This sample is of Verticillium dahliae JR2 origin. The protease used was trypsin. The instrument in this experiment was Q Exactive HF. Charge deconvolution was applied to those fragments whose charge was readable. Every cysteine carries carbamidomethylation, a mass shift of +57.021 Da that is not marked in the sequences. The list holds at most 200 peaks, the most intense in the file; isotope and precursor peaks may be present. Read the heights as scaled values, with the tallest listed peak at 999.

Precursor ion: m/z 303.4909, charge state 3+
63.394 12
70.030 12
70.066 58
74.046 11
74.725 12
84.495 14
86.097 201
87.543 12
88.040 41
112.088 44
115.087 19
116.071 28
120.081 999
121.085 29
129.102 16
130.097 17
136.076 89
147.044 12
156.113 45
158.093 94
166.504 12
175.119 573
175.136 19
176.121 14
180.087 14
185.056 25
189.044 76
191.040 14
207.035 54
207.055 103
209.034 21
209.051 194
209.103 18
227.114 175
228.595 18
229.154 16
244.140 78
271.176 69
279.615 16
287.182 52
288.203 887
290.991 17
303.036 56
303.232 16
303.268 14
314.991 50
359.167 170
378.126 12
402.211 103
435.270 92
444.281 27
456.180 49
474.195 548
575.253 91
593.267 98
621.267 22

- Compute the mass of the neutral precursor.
  From (m/z − 1.00728) × 3 we get 907.451 Da.

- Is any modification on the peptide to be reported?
  No modifications to list.

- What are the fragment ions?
  86.097: Imm-L/I | 88.040: Imm-D | 112.088: Imm-R-NH3 | 120.081: Imm-F | 121.085: Imm-F M+1 | 158.093: y1-NH3 | 175.119: y1 | 176.121: y1 M+1 | 180.087: b3^2+ | 227.114: b2-NH3 | 228.595: b4-H2O^2+ | 244.140: b2 | 271.176: y2-NH3 | 288.203: y2 | 359.167: b3 | 402.211: y6-H2O^2+ | 435.270: y3 | 456.180: b4-H2O | 474.195: b4 | 593.267: a5 | 621.267: b5

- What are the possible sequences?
  SRDDFLR (prob. 0.95)

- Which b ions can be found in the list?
  b2, b3, b4 and b5.

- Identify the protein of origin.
  60S ribosomal protein L21-A (BJF96_g8705, A0A2J8DQX4), residues 101 to 107.

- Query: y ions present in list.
  y1, y2 and y3.